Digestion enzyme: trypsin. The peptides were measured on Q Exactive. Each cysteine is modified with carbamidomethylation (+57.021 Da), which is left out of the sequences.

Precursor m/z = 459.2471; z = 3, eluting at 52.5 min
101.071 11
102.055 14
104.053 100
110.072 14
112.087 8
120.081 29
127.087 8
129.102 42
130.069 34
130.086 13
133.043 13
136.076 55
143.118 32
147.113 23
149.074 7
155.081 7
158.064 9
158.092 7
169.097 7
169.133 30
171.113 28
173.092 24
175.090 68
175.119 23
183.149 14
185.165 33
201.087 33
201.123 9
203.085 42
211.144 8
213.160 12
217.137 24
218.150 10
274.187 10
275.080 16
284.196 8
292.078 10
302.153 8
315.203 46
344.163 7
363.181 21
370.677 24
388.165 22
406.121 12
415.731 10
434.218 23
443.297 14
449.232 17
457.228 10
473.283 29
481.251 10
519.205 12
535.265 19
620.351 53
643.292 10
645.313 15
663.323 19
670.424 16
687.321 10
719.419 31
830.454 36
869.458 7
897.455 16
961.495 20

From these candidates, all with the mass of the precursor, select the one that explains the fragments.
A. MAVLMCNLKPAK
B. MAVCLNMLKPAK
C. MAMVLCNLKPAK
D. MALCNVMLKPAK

Answer: A
Matched ions (b and y): 11 for A, 6 for B, 8 for C and 5 for D.

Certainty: 99%
Annotated peaks: 147.11 is y1 | 218.15 is y2 | 315.20 is y3 | 443.30 is y4 | 670.42 is y6 | 830.45 is y7 | 415.73 is y7²⁺ | 961.50 is y8 | 481.25 is y8²⁺ | 203.09 is b2 | 302.15 is b3 | 129.10 is y1-H2O | 130.09 is y1-NH3 | 201.12 is y2-NH3 | 175.09 is a2 | 284.20 is internal AVL | 388.17 is internal CNL | 406.12 is internal MCN | 519.21 is internal LMCN | 104.05 is Imm-M | 133.04 is Imm-C(cam)